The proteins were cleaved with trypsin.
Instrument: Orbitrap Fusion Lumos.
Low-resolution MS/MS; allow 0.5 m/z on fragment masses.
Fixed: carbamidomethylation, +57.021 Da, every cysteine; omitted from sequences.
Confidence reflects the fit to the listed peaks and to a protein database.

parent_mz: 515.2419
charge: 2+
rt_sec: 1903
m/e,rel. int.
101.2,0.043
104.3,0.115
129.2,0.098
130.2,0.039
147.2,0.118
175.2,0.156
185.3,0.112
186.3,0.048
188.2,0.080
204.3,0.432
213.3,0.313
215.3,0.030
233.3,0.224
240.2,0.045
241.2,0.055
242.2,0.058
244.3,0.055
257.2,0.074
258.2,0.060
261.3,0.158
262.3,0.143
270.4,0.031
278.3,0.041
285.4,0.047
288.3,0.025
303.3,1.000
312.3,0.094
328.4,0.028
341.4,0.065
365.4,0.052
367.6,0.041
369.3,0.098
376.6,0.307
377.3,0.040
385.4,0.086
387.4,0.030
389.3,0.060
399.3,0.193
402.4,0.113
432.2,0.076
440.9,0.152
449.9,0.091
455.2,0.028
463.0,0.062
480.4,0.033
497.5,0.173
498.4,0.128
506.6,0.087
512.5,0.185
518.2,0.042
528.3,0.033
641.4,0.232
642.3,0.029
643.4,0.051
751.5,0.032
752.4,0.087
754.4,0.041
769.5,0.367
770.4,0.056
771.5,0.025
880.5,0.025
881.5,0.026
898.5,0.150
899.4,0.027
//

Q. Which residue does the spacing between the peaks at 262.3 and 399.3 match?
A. Here the gap is 137.0, a match for histidine (H) with its residue mass of 137.1.

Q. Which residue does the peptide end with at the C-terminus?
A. It is arginine (R).

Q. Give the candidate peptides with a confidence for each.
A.
1) MEQELHSR (confident)

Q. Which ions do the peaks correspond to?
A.
y(1)	175.2
a(2)	233.3
y(2)-18	244.3
b(2)	261.3
y(2)	262.3
y(5)-18^2	312.3
y(6)^2	385.4
b(3)	389.3
y(3)	399.3
y(7)-18^2	440.9
y(7)^2	449.9
precursor-18^2	506.6
y(4)	512.5
b(4)	518.2
y(5)	641.4
y(5) M+1	642.3
y(6)-17	752.4
y(6)	769.5
y(6) M+1	770.4
y(7)-18	880.5
y(7)-17	881.5
y(7)	898.5
y(7) M+1	899.4